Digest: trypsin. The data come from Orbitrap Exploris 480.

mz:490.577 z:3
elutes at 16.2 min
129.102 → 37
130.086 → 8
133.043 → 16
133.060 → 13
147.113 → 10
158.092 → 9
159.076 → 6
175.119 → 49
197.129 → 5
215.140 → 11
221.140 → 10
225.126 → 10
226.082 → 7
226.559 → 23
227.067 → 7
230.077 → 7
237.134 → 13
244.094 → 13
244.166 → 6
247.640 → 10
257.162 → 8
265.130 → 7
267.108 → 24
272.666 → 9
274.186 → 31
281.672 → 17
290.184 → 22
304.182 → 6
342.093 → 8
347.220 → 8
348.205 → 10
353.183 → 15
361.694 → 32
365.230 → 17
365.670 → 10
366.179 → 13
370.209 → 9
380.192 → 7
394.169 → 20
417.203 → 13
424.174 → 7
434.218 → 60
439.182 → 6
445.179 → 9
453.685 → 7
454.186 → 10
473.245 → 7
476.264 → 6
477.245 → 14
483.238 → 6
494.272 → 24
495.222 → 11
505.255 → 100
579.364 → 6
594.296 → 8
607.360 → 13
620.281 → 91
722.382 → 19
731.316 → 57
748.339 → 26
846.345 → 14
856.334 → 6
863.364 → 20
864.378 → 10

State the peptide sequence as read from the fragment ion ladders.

Neutral precursor mass: 1468.709 Da, from m/z 490.577 at charge 3+.

Reading from the C-terminal end, the y series starts at water plus a proton (19.018):
y1 175.119: +156.101 = R
y2 274.186: +99.067 = V
y3 434.218: +160.032 = C(+57.02)
y4 505.255: +71.037 = A
y5 620.281: +115.026 = D
y6 748.339: +128.058 = Q
y7 863.364: +115.025 = D
Beyond the last y ion, up to the whole peptide (MH+): 606.35 = a stretch that the mass alone does not identify

b ions, from the N-terminus, starting at a proton (1.007):
b? 365.230: +364.223 = a stretch that the mass alone does not identify
b? 494.272: +129.042 = E
b? 607.360: +113.088 = L/I
b? 722.382: +115.022 = D

From these steps alone: (364.223 Da)ELDQDAC(+57.02)VR. Read L as L or I.

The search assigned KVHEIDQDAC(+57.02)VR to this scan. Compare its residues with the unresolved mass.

- KVH: calculated 364.222, observed 364.223
Total: 1468.709 Da calculated, 1468.709 Da from the precursor.

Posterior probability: 99%
Fragment matches: 133.043 imm(C(cam)), 158.092 y1-NH3, 175.119 y1, 237.134 internal VH, 244.094 internal DQ, 247.640 b4(2+), 257.162 y2-NH3, 267.108 internal HE, 274.186 y2, 304.182 b5(2+), 347.220 b3-H2O, 348.205 b3-NH3, 353.183 b6-NH3(2+), 361.694 b6(2+), 365.230 b3, 365.670 y6-H2O(2+), 366.179 internal VHE, 380.192 internal HEI, 434.218 y3, 476.264 b4-H2O, 477.245 b4-NH3, 483.238 b8(2+), 494.272 b4, 495.222 internal HEID, 505.255 y4, 579.364 a5, 607.360 b5, 620.281 y5, 722.382 b6, 731.316 y6-NH3, 748.339 y6, 846.345 y7-NH3, 863.364 y7